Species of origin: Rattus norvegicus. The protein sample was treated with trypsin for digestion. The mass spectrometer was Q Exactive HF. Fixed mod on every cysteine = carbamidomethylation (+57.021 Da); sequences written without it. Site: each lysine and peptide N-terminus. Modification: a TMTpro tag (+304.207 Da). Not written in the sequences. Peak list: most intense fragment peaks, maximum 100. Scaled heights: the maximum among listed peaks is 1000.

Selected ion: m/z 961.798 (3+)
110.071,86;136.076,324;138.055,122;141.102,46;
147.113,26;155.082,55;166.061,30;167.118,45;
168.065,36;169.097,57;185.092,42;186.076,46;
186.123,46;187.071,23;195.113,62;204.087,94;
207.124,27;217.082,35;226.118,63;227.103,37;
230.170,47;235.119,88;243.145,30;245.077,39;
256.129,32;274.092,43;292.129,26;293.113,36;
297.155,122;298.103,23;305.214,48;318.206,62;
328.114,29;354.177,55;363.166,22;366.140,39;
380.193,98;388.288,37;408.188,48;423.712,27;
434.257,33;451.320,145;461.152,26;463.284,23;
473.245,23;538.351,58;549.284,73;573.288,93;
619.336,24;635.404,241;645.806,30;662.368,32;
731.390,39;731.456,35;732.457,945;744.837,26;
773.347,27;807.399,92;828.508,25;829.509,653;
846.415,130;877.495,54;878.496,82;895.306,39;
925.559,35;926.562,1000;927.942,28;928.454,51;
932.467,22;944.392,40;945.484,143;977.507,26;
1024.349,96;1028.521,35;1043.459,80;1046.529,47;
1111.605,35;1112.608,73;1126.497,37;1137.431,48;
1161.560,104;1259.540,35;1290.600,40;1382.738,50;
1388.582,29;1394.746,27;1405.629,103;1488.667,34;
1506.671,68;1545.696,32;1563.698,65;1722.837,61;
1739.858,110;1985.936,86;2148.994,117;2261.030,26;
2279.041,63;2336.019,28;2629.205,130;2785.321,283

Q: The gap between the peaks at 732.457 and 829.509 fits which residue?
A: The residue mass of proline (P) is 97.053, which matches the gap of 97.052.

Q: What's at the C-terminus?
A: Lysine (K)

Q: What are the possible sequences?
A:
1. EDLS(ph)DVTDEDTGPAQPPPPSK, probability 99%

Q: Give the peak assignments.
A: 141.102 int. PA-CO, 155.082 int. GP, 167.118 int. PP-CO, 169.097 int. PA, 185.092 int. PS, 195.113 int. PP, 217.082 int. TD, 226.118 int. QP, 245.077 int. DE, 256.129 int. TGP, 297.155 int. PAQ, 305.214 tag ion, 318.206 y3++, 354.177 int. GPAQ, 434.257 b1+, 451.320 y1+, 461.152 int. TDED, 538.351 y2+, 549.284 b2+, 635.404 y3+, 662.368 b3+, 731.390 b4-H3PO4+, 732.457 y4+, 829.509 y5+, 846.415 b5-H3PO4+, 926.562 y6+, 944.392 b5+, 945.484 b6-H3PO4+, 1043.459 b6+, 1046.529 b7-H3PO4+, 1126.497 b7-H2O+, 1161.560 b8-H3PO4+, 1259.540 b8+, 1290.600 b9-H3PO4+, 1388.582 b9+, 1405.629 b10-H3PO4+, 1506.671 b11-H3PO4+, 1563.698 b12-H3PO4+, 1722.837 y14-NH3+